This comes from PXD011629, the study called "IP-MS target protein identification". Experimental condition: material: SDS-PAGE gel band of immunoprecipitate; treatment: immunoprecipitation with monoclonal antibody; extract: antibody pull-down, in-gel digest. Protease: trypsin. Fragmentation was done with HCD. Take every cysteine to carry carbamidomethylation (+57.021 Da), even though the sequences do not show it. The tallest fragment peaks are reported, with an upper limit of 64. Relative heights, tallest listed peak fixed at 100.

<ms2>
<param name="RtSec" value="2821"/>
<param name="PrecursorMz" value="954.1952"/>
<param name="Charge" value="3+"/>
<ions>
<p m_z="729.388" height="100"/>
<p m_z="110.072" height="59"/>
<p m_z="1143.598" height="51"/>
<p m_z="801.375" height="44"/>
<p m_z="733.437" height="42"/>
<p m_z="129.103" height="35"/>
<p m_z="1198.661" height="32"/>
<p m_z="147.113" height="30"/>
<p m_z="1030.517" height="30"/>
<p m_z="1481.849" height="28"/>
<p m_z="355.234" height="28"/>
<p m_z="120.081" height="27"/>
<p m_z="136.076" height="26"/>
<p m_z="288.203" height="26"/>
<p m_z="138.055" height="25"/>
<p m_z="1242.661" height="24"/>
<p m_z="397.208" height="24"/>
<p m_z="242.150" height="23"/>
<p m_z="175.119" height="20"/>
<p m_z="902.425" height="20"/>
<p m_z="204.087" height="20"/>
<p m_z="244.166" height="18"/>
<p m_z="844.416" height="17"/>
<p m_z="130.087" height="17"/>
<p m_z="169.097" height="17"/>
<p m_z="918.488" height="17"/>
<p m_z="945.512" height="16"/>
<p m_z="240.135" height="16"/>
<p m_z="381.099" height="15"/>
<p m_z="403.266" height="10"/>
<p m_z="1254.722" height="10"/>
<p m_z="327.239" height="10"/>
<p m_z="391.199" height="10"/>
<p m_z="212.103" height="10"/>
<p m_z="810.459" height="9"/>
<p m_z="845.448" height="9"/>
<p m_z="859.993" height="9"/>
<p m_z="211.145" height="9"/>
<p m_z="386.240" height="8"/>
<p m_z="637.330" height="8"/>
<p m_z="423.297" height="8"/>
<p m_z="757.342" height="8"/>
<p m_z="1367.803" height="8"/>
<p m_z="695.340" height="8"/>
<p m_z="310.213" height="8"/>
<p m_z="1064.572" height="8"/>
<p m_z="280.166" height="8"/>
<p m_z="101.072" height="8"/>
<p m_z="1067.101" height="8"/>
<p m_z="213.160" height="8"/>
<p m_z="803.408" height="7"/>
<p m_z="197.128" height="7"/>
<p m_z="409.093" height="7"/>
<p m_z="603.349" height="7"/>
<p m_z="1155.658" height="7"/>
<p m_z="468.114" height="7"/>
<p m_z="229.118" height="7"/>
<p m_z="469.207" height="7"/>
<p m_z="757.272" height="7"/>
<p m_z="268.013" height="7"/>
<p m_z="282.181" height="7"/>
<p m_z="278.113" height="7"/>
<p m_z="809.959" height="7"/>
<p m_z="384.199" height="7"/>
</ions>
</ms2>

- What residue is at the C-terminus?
  It is lysine (K).

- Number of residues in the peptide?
  26 amino acid residues.

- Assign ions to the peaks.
  147.113 = y1 | 403.266 = y3 | 729.388 = y6 | 844.416 = y7 | 1030.517 = y9 | 1143.598 = y10 | 1242.661 = y11 | 1064.572 = y19 2+ | 242.150 = b3 | 355.234 = b4 | 733.437 = b7 | 945.512 = b9 | 1155.658 = b11 | 1254.722 = b12 | 1367.803 = b13 | 1481.849 = b14 | 809.959 = b15 2+ | 129.103 = y1-H2O | 130.087 = y1-NH3 | 386.240 = y3-NH3 | 327.239 = a4 | 211.145 = internal PI | 212.103 = internal PN | 213.160 = internal IV | 310.213 = internal PIV | 423.297 = internal PIVI | 101.072 = immonium Q | 110.072 = immonium H | 810.459 = b15 2+ iso1

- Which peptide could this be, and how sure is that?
  LAGLLQHPDPIVINHVISVDPNDQKK
Match confidence: firm
Other possibilities: none

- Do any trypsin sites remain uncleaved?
  Yes, 1: after K25.

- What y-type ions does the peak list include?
  y1, y3, y6, y7, y9, y10, y11 and y19.

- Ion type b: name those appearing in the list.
  b3, b4, b7, b9, b11, b12, b13, b14 and b15.

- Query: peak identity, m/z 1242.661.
  m/z 1242.661 = y11; the last 11 residues (VISVDPNDQKK), charge 1+.